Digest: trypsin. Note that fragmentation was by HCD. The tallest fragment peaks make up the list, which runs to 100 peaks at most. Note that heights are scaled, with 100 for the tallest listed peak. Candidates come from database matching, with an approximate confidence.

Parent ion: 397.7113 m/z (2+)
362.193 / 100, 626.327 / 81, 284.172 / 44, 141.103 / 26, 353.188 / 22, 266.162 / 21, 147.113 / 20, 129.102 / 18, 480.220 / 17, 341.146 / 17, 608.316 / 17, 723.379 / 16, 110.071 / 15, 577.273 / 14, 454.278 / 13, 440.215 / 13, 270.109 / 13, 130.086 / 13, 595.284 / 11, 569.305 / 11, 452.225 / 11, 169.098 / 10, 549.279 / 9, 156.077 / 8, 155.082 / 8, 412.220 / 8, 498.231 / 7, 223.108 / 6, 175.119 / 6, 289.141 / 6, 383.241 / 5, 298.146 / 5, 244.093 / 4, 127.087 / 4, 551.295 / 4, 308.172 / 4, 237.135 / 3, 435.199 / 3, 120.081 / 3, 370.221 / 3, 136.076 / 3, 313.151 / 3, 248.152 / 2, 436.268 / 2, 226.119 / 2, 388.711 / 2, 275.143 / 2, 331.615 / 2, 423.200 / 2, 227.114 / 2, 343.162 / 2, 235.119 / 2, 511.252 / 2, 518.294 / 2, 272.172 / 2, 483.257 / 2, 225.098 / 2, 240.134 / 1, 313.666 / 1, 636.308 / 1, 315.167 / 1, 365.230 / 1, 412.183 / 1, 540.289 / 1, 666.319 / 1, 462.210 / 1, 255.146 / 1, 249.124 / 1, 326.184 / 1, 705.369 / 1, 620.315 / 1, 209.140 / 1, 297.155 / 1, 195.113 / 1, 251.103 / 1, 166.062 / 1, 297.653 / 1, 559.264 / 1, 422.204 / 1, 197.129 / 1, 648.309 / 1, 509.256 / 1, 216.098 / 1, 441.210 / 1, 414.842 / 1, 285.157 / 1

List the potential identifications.
APGDAVHK
Estimated probability: 99%

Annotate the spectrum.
{"110.07": "H immonium", "127.09": "PG-CO internal", "129.10": "y1-H2O", "130.09": "y1-NH3", "141.10": "a2", "147.11": "y1", "155.08": "PG internal", "169.10": "b2", "209.14": "VH-CO internal", "226.12": "b3", "237.14": "VH internal", "244.09": "GDA internal", "266.16": "y2-H2O", "270.11": "PGD internal", "284.17": "y2", "285.16": "y5²⁺", "308.17": "AVH internal", "313.15": "a4", "313.67": "y6²⁺", "341.15": "b4", "343.16": "GDAV internal", "353.19": "y7-H2O²⁺", "362.19": "y7²⁺", "365.23": "y3-H2O", "383.24": "y3", "388.71": "prec-H2O²⁺", "412.18": "b5", "423.20": "DAVH internal", "436.27": "y4-H2O", "440.22": "PGDAV internal", "454.28": "y4", "483.26": "a6", "511.25": "b6", "551.30": "y5-H2O", "569.31": "y5", "577.27": "PGDAVH internal", "608.32": "y6-H2O", "620.32": "a7", "626.33": "y6", "648.31": "b7", "705.37": "y7-H2O", "723.38": "y7"}

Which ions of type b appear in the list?
b2, b3, b4, b5, b6 and b7.

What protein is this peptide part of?
Mothers against decapentaplegic homolog 4 (SMAD4, Q13485), residues 421 to 428.

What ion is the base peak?
The annotation at m/z 362.193 is y7²⁺, which stands for the last 7 residues (PGDAVHK), charge 2+.